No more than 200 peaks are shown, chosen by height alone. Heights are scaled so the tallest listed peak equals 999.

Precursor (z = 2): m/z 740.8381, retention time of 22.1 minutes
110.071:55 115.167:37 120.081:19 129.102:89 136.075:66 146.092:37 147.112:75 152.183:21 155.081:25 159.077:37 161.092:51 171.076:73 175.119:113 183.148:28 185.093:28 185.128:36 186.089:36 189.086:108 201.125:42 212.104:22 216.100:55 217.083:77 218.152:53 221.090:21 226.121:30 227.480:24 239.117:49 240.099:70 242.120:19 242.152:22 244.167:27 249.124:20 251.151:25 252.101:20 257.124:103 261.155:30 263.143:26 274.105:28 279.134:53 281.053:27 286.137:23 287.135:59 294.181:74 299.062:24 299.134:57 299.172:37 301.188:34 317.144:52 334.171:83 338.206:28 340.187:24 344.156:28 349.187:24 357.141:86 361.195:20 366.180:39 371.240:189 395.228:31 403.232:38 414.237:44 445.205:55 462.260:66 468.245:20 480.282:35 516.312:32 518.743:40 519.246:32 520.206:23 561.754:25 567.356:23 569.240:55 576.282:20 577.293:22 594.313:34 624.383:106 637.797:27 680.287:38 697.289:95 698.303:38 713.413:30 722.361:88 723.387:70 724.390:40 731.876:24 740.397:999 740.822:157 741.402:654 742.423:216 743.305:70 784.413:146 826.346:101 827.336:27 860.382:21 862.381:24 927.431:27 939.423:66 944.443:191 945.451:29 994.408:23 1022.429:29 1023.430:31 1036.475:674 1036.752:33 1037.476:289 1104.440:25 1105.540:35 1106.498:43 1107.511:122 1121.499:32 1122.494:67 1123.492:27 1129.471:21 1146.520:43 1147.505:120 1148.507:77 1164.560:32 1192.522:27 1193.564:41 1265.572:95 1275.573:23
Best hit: TSQQPLEQC[Carbamidomethyl]DFK, 99%
PTMs: carbamidomethylation on C9; Precursor mass error: -3.2 ppm; Matched intensity: 29%; Bonds covered: 9 of 11; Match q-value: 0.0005; Protein match: Cathelicidin-2 (CATHL2, P19660); Protein's organism: Bos taurus
Peak identities:
* 120.08 = imm F
* 129.10 = y1-18
* 147.11 = y1
* 161.09 = a2
* 171.08 = b2-18
* 189.09 = b2
* 294.18 = y2
* 299.13 = b3-18
* 317.14 = b3
* 340.19 = internal-PLE
* 344.16 = internal-SQQ
* 445.21 = b4
* 468.25 = internal-QPLE
* 518.74 = y8(2+)
* 519.25 = y8(2+)+i
* 569.24 = y4
* 637.80 = y10-18(2+)
* 697.29 = y5
* 743.31 = internal-PLEQC[Carbamidomethyl]D
* 826.35 = y6
* 939.42 = y7
* 1036.48 = y8
* 1037.48 = y8+i
* 1146.52 = y9-18
* 1147.51 = y9-17
* 1148.51 = y9-17+i
* 1275.57 = y10-17
Probable second peptide in the scan: SEGTYC[Carbamidomethyl]C[Carbamidomethyl]GPVPVR, charge 2, m/z 741.33; its peaks: y1 175.12, b2 217.08, b3 274.11, y3 371.24, y5 567.36, y6 624.38, y7 784.41, y8 944.44, y9 1107.51, y11 1265.57

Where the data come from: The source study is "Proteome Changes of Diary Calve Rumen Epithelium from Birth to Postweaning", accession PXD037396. Species sampled: Bos taurus. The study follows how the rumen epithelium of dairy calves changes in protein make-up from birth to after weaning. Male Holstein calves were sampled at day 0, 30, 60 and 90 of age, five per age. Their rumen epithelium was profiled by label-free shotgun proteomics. Recorded for this sample: strain: Holstein; material: rumen epithelium. Enzyme used for proteolysis: trypsin. The peptide ions were fragmented by HCD; the mass spectrometer was Q Exactive HF.